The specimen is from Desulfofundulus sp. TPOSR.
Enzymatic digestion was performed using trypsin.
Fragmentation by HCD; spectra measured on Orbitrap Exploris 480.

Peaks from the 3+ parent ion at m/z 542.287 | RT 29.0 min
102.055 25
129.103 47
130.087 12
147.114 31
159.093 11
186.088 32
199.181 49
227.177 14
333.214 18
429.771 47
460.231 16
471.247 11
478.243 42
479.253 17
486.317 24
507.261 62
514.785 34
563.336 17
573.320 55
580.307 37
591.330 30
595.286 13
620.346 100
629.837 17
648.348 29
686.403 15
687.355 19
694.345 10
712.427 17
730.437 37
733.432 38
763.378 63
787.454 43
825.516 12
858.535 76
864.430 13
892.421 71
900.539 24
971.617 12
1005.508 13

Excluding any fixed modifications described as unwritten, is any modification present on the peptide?
Yes, the peptide bears propionamide on C11.

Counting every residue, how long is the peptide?
Number of residues: 14.

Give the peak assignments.
147.11 y1 +K | 333.21 y3 +SV | 507.26 y4 +C(pam) | 620.35 y5 +I | 733.43 y6 +I | 478.24 b4 | 591.33 b5 +L | 648.35 b6 +G | 763.38 b7 +D | 892.42 b8 +E | 1005.51 b9 +I | 129.10 y1-H2O | 130.09 y1-NH3 | 460.23 b4-H2O | 573.32 b5-H2O | 563.34 a5 | 864.43 a8 | 199.18 int(II-CO) | 227.18 int(II) | 471.25 int(DEII) | 102.06 immonium E

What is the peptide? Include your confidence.
RYASLGDEIIC(pam)SVK
Confidence: 0.99

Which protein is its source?
Large ribosomal subunit protein uL14 (rplN, A0A6N7ILX6, Desulfofundulus thermobenzoicus), residues 31 to 44; number of other genes with the same peptide: 1.